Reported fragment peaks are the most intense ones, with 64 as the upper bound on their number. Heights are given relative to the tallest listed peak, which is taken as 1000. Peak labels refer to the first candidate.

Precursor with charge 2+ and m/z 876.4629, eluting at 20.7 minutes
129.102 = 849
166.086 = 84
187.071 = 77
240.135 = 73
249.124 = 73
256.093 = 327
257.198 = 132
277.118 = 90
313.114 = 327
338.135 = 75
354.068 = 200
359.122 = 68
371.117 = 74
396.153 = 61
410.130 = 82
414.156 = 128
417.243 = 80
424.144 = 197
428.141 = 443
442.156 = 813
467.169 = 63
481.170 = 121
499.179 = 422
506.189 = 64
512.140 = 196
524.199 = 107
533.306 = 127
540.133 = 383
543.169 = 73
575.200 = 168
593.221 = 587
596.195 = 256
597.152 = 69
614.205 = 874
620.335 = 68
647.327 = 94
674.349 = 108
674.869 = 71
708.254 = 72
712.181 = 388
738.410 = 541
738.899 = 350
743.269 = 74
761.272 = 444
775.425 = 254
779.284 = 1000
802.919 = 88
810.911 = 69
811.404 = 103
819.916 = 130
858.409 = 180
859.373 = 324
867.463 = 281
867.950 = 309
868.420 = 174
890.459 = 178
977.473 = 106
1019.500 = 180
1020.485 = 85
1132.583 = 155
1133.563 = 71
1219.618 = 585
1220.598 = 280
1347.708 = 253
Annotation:
249.12	a2
277.12	b2
417.24	y3
533.31	b4
620.34	b5
647.33	y5
674.35	y11^2
738.41	y12^2
738.90	y12^2 M+1
775.43	y6
802.92	y13^2
810.91	b13^2
811.40	b13^2 M+1
867.46	p-H2O^2
867.95	p-NH3^2
890.46	y7
977.47	b8
1019.50	y8
1132.58	y9
1219.62	y10
1347.71	y11
Candidate sequences:
  FEKKSLEDKTEREL - 99%
Theoretical neutral mass: 1750.9101 Da | Precursor mass error: +0.6 ppm | Share of listed intensity explained: 28% | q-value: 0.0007 | Protein: Prothrombin (F2, P00734) | Organism: Homo sapiens | Order not shown by the fragments: T10-E11, R12-E13

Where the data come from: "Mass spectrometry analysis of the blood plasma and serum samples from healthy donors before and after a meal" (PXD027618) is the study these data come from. The sample comes from Homo sapiens. Sample details: material: blood serum; clinical group: healthy; extract: endogenous peptides (below 10 kDa ultrafiltrate, C18 desalted). No enzymatic digestion preceded the measurement of these peptides. Analysis was carried out on Q Exactive HF.